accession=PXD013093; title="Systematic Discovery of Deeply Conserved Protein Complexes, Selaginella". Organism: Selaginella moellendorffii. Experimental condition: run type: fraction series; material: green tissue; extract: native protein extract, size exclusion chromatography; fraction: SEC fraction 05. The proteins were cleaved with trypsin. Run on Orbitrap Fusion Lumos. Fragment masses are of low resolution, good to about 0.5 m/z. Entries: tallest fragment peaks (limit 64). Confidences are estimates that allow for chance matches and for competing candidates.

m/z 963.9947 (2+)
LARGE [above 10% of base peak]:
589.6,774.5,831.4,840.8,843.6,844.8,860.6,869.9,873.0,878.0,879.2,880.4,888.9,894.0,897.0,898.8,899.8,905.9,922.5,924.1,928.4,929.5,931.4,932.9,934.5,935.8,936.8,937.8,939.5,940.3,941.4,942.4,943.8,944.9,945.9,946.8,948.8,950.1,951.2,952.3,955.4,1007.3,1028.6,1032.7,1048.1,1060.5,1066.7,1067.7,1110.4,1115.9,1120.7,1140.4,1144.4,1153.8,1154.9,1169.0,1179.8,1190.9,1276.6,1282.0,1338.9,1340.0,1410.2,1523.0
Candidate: LQYLAGQSSGYVESLSPK
ID confidence: 99%
Modifications: none | Molecular formula: C86H135N21O29 | Mass error: +0.7 ppm | Intensity explained: 22% | Cleavages seen: 7 of 17 | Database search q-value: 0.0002 | Precursor neutral mass: 1925.975 Da | Residues whose order the peaks leave open: L1-Y3, L4-A5, Y11-K18
Fragment annotation: 589.6 is b5, 774.5 is b7, 843.6 is b8-H2O or y16++, 922.5 is y8, 948.8 is b9, 955.4 is precursor-H2O++, 1066.7 is y10, 1067.7 is y10 M+1, 1153.8 is y11, 1154.9 is y11 M+1, 1282.0 is y12, 1338.9 is y13, 1340.0 is y13 M+1, 1523.0 is y15